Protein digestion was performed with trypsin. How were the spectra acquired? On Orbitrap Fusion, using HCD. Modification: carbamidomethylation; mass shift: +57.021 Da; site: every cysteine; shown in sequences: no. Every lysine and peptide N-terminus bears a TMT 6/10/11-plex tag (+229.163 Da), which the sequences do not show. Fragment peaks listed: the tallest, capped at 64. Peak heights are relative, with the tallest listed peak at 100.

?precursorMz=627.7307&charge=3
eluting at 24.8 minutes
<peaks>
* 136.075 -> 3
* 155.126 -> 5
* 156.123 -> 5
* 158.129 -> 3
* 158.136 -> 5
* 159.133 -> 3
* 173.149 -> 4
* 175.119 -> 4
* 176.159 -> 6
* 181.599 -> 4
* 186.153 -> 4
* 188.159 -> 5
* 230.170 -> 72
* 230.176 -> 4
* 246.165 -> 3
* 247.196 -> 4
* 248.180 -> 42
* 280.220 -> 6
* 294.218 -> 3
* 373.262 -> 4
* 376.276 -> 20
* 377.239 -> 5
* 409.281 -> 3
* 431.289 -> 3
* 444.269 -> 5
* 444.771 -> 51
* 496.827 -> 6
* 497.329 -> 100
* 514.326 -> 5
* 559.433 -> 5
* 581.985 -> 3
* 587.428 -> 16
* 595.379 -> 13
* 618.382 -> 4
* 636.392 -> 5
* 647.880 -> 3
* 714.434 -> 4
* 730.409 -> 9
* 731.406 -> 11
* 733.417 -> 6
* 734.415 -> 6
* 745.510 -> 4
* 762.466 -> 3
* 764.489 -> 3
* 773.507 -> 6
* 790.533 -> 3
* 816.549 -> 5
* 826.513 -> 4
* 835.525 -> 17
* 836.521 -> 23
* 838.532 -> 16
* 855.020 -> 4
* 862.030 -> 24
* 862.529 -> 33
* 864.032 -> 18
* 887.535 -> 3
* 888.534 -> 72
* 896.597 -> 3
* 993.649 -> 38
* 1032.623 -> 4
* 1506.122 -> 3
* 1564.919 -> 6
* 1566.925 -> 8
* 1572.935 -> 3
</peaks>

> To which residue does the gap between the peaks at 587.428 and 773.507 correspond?
Gap: 186.079 | Match: tryptophan (W) | Residue mass: 186.079

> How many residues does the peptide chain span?
Its length is 7 residues.

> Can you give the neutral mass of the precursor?
1880.170 Da = 3 × (m/z − 1.00728).

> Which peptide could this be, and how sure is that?
KWDPYKK [95%]

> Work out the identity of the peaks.
  376.276 y1
  896.597 y3
  993.649 y4
  497.329 y4²⁺
  647.880 y6²⁺
  587.428 b1
  294.218 b1²⁺
  773.507 b2
  888.534 b3
  444.771 b3²⁺
  559.433 a1
  745.510 a2
  618.382 internal-PYK
  136.075 immonium Y
  230.170 whole tag

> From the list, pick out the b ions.
b1, b2 and b3.